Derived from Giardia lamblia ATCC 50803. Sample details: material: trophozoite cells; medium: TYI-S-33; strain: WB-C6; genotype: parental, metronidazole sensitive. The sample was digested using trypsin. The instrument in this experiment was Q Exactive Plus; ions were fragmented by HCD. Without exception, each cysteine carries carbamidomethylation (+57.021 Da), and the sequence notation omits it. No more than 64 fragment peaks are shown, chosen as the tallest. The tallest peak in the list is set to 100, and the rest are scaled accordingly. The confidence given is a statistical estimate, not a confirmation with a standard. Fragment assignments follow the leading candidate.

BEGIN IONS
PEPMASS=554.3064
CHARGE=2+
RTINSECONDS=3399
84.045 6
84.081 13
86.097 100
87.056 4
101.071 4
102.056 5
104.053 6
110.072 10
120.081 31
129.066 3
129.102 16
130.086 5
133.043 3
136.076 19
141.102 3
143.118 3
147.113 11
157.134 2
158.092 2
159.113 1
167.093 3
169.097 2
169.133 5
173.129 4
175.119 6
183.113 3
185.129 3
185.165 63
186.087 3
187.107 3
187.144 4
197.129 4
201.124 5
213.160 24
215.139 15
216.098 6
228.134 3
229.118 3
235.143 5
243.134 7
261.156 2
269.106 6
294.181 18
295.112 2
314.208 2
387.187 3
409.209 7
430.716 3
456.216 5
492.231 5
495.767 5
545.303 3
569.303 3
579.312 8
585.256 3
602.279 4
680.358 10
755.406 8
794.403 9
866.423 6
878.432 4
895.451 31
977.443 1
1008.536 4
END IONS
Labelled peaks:
- y1 +K, 147.113
- y2 +F, 294.181
- y3 +D, 409.209
- y5 +GL, 579.312
- y6 +T, 680.358
- y7 +N, 794.403
- y8 +T, 895.451
- y9 +L, 1008.536
- b2 +VL, 213.160
- b3 +T, 314.208
- y1-H2O, 129.102
- y1-NH3, 130.086
- y8-NH3, 878.432
- y9-H2O^2, 495.767
- a2, 185.165
- p-H2O^2, 545.303
- internal LT-CO, 187.144
- internal LT-H2O, 197.129
- internal LD-CO, 201.124
- internal LT, 215.139
- internal TN, 216.098
- internal LD, 229.118
- internal TGLD, 387.187
- imm K-NH3, 84.081
- imm L/I, 86.097
- imm N, 87.056
- imm F, 120.081
Proposed sequence: VLTNTGLDFK (confident)
Calculated monoisotopic mass: 1106.5972 Da; Intensity explained: 72%; Bonds covered: 8 of 9; Source protein: threonine--tRNA ligase (GL50803_0013998, A8BSG2); Taxon: Giardia intestinalis; Precursor neutral mass: 1106.598 Da; Residues whose order the peaks leave open: G6-L7